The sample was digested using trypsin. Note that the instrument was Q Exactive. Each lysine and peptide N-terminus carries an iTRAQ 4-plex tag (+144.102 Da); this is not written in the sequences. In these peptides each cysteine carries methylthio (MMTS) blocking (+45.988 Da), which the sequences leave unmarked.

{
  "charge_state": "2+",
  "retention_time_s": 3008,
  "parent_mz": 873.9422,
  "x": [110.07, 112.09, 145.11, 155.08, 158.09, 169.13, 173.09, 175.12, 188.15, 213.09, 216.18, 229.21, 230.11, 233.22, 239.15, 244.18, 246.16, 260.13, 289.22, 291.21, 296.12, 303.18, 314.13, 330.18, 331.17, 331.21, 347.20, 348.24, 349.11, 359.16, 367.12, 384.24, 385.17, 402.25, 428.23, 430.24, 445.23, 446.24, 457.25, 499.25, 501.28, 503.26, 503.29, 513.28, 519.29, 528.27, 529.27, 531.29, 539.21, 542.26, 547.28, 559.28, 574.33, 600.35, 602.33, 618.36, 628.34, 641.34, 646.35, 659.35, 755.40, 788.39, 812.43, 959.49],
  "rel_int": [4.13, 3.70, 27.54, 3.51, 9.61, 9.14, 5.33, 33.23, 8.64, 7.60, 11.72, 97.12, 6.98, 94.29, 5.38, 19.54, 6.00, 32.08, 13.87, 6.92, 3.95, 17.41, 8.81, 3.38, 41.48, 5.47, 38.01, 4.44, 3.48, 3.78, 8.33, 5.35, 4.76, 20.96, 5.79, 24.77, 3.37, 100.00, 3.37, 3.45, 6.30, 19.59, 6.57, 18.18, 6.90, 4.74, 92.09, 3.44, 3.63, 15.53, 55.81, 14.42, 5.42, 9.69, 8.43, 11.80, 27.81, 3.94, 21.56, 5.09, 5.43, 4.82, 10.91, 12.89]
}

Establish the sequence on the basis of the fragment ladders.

Since the precursor at m/z 873.9422 has charge 2+, its neutral mass is 1745.870 Da.

From a start of water plus a proton (19.018), the y ions read from the C-terminal end:
y1 175.12: +156.10 = R
y2 246.16: +71.04 = A
y3 347.20: +101.04 = T
y5 559.28: +212.08 = perhaps D + P (order unknown)
y7 755.40: +196.12 = perhaps P + V (order unknown)
y8 812.43: +57.03 = G
y9 959.49: +147.06 = F
The last y ion falls 787.39 short of MH+, which corresponds to an unresolved gap

b fragments, read from the N-terminus, starting with one proton (1.007):
b1 260.13: +259.12 = maybe D, after taking off the terminal +144.10
b2 331.17: +71.04 = A
b3 430.24: +99.07 = V
b4 531.29: +101.05 = T
b5 659.35: +128.06 = Q
b6 788.39: +129.04 = E

That gives <gap 259.12>AVTQEFG<gap 196.12><gap 212.08>TAR; these steps do not settle the rest.

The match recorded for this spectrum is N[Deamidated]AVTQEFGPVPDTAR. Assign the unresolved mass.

[iTRAQ4plex]-N[Deamidated] weighs 259.129, for the gap of 259.12.
PV weighs 196.121, for the gap of 196.12.
PD weighs 212.080, for the gap of 212.08.
Its calculated mass is 1745.871 Da, and the precursor gives 1745.870.

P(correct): 99%
Ions assigned: 112.09 -> Imm-R-NH3, 145.11 -> cleaved tag, 158.09 -> y1-NH3+, 175.12 -> y1+, 246.16 -> y2+, 260.13 -> b1+, 296.12 -> internal PDT-H2O, 303.18 -> a2+, 314.13 -> internal PDT, 330.18 -> y3-NH3+, 331.17 -> b2+, 347.20 -> y3+, 359.16 -> internal TQE, 385.17 -> internal PDTA, 402.25 -> a3+, 430.24 -> b3+, 503.29 -> a4+, 513.28 -> b4-H2O+, 531.29 -> b4+, 542.26 -> y5-NH3+, 559.28 -> y5+, 641.34 -> b5-H2O+, 659.35 -> b5+, 755.40 -> y7+, 788.39 -> b6+, 812.43 -> y8+, 959.49 -> y9+